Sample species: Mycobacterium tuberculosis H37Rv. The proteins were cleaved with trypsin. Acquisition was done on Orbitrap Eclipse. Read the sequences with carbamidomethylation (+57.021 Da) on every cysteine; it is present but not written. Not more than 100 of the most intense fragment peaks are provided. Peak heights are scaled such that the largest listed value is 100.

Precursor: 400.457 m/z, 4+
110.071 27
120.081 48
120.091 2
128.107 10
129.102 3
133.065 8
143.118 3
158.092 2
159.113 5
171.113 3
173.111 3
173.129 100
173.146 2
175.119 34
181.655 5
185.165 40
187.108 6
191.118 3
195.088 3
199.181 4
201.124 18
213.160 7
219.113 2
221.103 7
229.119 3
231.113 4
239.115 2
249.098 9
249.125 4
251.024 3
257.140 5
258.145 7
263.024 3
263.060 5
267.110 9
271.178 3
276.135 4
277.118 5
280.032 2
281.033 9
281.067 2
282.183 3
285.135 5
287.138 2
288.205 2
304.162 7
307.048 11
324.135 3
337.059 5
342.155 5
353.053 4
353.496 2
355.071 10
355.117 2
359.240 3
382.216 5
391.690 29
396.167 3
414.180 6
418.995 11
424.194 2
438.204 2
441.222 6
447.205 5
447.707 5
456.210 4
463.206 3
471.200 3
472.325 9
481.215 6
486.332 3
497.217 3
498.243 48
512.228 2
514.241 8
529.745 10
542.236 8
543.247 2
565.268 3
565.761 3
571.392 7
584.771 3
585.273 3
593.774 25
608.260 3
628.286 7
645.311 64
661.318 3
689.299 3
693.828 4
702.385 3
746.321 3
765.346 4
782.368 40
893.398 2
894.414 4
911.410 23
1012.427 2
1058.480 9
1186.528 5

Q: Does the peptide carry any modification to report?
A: Negative.

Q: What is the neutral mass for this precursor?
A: 1597.799 Da, calculated as (m/z − 1.00728) × 4.

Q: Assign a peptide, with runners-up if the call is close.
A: IVSIGAFEHFGHER
Confidence in the match: confident
Runners-up: nothing close

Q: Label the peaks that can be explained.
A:
110.07 → imm(H)
120.08 → imm(F)
143.12 → IG-CO internal
158.09 → y1-NH3
159.11 → VS-CO internal
171.11 → IG internal
173.13 → SI-CO internal
175.12 → y1
185.17 → a2
187.11 → VS internal
191.12 → AF-CO internal
195.09 → GH internal
201.12 → SI internal
213.16 → b2
219.11 → AF internal
239.12 → EH-CO internal
249.10 → EH-H2O internal
249.13 → FE-CO internal
257.14 → HF-CO internal
258.15 → SIG internal
267.11 → EH internal
276.14 → GAF internal
277.12 → FE internal
282.18 → b3-H2O
285.14 → HF internal
287.14 → y2-NH3
304.16 → y2
342.16 → HFG internal
353.50 → y8+++
391.69 → y6++
396.17 → FEH-H2O internal
414.18 → FEH internal
424.19 → y3-NH3
441.22 → y3
447.21 → y7-H2O++
447.71 → y7-H2O++ iso1
456.21 → y7++
471.20 → EHFG internal
481.22 → y4-NH3
498.24 → y4
529.75 → y8++
565.27 → y9++
584.77 → y10-H2O++
585.27 → y10-H2O++ iso1
593.77 → y10++
628.29 → y5-NH3
645.31 → y5
693.83 → y12++
765.35 → y6-NH3
782.37 → y6
893.40 → y7-H2O
911.41 → y7
1058.48 → y8
1186.53 → y10

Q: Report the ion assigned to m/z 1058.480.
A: Assignment for m/z 1058.480: y8, i.e. the last 8 residues (FEHFGHER), charge 1+.